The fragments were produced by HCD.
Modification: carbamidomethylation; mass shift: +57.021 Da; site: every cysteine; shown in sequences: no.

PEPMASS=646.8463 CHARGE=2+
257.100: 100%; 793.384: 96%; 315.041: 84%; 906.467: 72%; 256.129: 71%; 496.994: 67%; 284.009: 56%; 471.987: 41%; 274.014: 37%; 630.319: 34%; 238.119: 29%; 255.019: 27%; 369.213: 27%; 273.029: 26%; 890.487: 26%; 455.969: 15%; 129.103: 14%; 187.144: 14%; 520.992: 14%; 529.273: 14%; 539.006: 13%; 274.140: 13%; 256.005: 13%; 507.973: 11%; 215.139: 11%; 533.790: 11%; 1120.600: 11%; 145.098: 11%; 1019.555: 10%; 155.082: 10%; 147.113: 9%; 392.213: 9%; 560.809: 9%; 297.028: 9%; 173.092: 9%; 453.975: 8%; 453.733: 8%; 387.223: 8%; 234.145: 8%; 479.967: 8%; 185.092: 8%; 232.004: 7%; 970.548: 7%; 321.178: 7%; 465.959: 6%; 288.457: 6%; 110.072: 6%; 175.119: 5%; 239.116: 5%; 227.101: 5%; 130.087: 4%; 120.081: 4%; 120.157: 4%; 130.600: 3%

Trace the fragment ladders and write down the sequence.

Neutral mass 1291.678 Da (precursor m/z 646.8463, 2+).

The y ladder begins at 19.018 (water plus a proton) and is read from the C-terminus:
y1 147.113: +128.095 = K
y2 234.145: +87.032 = S
y3 321.178: +87.033 = S
y4 392.213: +71.035 = A
y5 529.273: +137.060 = H
y6 630.319: +101.046 = T
y7 793.384: +163.065 = Y
y8 906.467: +113.083 = L/I
y9 1019.555: +113.088 = L/I
y10 1120.600: +101.045 = T
End of the y ladder to MH+: 172.09 = perhaps A + T (order unknown)

b series, read from the N-terminus, beginning at a proton (1.007):
b2 173.092: +172.085 = perhaps A + T (order unknown)
b3 274.140: +101.048 = T
b4 387.223: +113.083 = L/I

The steps fix [172.085 Da]TLLYTHASSK, where a mass stands for residues that they leave open. Each L may be isoleucine.

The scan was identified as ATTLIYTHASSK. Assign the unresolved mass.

AT weighs 172.085, for the gap of 172.085.
Its calculated mass is 1291.677 Da, and the precursor gives 1291.678.

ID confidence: almost certain
Assigned peaks: 147.113 y1 | 234.145 y2 | 321.178 y3 | 392.213 y4 | 529.273 y5 | 630.319 y6 | 793.384 y7 | 906.467 y8 | 453.733 y8++ | 1019.555 y9 | 1120.600 y10 | 560.809 y10++ | 173.092 b2 | 274.140 b3 | 387.223 b4 | 129.103 y1-H2O | 130.087 y1-NH3 | 155.082 b2-H2O | 256.129 b3-H2O | 369.213 b4-H2O | 145.098 a2 | 110.072 Imm-H